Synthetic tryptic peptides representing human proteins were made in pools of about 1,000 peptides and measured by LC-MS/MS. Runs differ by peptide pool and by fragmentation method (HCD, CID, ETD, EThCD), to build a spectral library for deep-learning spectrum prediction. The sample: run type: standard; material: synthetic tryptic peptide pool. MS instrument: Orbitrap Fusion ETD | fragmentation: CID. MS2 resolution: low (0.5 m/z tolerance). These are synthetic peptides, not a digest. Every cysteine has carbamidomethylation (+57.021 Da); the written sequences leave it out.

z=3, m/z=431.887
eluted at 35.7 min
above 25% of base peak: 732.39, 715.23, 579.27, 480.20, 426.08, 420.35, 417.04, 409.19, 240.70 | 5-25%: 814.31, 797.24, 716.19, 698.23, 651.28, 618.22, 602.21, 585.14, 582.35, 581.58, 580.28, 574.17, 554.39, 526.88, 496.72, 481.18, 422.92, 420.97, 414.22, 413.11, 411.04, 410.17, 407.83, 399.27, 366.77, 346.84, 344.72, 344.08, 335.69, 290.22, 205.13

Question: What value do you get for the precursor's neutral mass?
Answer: From (m/z − 1.00728) × 3 we get 1292.639 Da.

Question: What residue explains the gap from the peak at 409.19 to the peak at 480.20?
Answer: The interval measures 71.01 and matches alanine (A), residue mass 71.04.

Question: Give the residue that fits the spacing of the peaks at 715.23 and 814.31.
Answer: Spacing 99.08 -> valine (V), residue mass 99.07.

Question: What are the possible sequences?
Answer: WDNWIVAPHR
Match probability: 99%
Runners-up: none found

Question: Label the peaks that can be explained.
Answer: 205.13 = y3²⁺ | 240.70 = y4²⁺ | 290.22 = y5²⁺ | 346.84 = y6²⁺ | 407.83 = b6²⁺ | 409.19 = y3 | 410.17 = y3 13C | 426.08 = prec-H2O³⁺ | 480.20 = y4 | 481.18 = y4 13C | 496.72 = y8²⁺ | 554.39 = y9²⁺ | 579.27 = y5 | 580.28 = y5 13C | 585.14 = b4-NH3 | 602.21 = b4 | 715.23 = b5 | 716.19 = b5 13C | 814.31 = b6